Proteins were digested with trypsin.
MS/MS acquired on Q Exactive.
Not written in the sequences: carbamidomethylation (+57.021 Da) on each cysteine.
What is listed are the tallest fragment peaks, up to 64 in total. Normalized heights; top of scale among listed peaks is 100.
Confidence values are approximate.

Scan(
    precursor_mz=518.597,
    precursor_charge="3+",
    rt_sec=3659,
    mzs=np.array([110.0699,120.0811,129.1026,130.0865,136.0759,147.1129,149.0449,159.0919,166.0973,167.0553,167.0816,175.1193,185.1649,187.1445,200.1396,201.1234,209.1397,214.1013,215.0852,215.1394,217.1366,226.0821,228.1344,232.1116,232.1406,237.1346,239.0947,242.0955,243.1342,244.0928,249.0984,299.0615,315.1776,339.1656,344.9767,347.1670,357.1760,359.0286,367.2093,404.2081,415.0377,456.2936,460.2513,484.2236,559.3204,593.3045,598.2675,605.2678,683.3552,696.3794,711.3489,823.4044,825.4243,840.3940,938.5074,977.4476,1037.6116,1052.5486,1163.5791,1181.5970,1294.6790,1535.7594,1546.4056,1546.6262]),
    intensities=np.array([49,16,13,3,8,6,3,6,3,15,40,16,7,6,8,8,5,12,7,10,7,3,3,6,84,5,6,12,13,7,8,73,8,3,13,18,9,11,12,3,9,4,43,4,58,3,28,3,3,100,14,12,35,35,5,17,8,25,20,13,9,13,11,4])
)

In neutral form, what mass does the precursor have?
From (m/z − 1.00728) × 3 we get 1552.769 Da.

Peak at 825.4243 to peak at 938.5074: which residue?
A residue mass of 113.0841, that of leucine or isoleucine (L/I), matches the observed gap of 113.0831.

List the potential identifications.
QMLENLEHVLN(deam)GR (confident, 99%)

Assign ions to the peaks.
immonium H = 110.0699, y1 = 175.1193, internal-NL-CO = 200.1396, internal-HV-CO = 209.1397, internal-LE-CO = 215.1394, internal-EN-H2O = 226.0821, internal-NL = 228.1344, a2 = 232.1116, y2 = 232.1406, internal-HV = 237.1346, b2-H2O = 242.0955, internal-LE = 243.1342, internal-EN = 244.0928, internal-LEN-H2O = 339.1656, y3 = 347.1670, internal-LEN = 357.1760, y7-H2O++ = 404.2081, y4 = 460.2513, b4-H2O = 484.2236, y5 = 559.3204, b5-H2O = 598.2675, y6 = 696.3794, b6-H2O = 711.3489, y7 = 825.4243, b7-H2O = 840.3940, y8 = 938.5074, b8-H2O = 977.4476, y9 = 1052.5486, y10-H2O = 1163.5791, y10 = 1181.5970, y11 = 1294.6790